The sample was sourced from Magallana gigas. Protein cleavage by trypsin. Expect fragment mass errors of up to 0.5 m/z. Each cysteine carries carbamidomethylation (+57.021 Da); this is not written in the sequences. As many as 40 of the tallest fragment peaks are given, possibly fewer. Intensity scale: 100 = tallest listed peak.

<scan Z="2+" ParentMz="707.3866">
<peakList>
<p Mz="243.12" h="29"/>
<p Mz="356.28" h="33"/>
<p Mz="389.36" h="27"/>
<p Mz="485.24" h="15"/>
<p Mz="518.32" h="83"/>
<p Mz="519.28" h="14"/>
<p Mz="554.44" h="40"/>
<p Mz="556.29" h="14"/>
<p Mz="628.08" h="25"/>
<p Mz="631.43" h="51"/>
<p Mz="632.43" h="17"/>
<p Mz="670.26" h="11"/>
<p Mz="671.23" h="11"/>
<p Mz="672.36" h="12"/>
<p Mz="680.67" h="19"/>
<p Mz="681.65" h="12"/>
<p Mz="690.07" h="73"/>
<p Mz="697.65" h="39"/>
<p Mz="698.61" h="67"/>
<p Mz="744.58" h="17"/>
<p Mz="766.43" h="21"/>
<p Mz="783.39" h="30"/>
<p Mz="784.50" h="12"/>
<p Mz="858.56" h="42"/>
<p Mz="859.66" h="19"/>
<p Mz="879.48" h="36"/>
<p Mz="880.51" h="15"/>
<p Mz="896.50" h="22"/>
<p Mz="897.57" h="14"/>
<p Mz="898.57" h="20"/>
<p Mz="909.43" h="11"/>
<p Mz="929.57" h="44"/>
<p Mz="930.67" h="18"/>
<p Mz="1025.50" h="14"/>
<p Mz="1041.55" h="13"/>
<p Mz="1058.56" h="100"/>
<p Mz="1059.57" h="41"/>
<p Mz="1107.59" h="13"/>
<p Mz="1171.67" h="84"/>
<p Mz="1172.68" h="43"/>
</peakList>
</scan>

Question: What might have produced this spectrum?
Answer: NQIEANILETIR [99%]

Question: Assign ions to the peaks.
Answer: y9 = 1058.56 | y10 = 1171.67 | y4 = 518.32 | precursor-H2O²⁺ = 698.61 | y5 = 631.43 | y8 = 929.57 | y10 isotope = 1172.68 | y7 = 858.56 | y9 isotope = 1059.57 | b8-NH3 = 879.48 | b3 = 356.28 | b7 = 783.39 | b2 = 243.12 | y3 = 389.36 | b8 = 896.50 | b7-NH3 = 766.43 | y7 isotope = 859.66 | y8 isotope = 930.67 | y6 = 744.58 | y5 isotope = 632.43 | b4 = 485.24 | b8-NH3 isotope = 880.51 | b5 = 556.29 | b8 isotope = 897.57 | y4 isotope = 519.28 | b9 = 1025.50 | y9-NH3 = 1041.55 | b7 isotope = 784.50 | b6 = 670.26

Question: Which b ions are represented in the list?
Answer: b2, b3, b4, b5, b6, b7, b8 and b9.

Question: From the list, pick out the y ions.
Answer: y3, y4, y5, y6, y7, y8, y9 and y10.

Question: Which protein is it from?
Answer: Vacuolar protein sorting-associated protein 13C (CGI_10026852, K1QCU7), residues 61 to 72.

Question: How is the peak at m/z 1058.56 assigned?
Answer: Ion y9 is the peak at m/z 1058.56: the last 9 residues (EANILETIR), charge 1+.